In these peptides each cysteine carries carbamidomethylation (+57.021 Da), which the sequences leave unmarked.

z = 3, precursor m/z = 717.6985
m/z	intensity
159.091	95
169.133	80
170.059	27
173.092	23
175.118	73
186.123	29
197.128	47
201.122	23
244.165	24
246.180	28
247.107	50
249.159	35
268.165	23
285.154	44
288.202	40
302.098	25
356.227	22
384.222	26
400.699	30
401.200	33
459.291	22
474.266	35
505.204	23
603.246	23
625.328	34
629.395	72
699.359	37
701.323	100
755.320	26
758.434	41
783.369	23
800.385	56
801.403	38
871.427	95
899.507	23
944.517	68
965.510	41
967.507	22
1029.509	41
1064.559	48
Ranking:
* SFLGYNPM(+15.99)IPAENIENVVK, about even, 60%
Peak identities: 944.517 is y_8; 246.180 is y_2; 459.291 is y_4

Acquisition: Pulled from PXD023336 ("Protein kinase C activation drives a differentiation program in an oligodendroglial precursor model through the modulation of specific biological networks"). The biological source of the sample is Homo sapiens. Conditions of this sample: strain: MO3.13 oligodendroglial cell line; material: cells; treatment: untreated control; medium: DMEM high glucose with 10% FBS. Cleavage enzyme: trypsin. The spectra come from Q Exactive, and fragmentation was by HCD.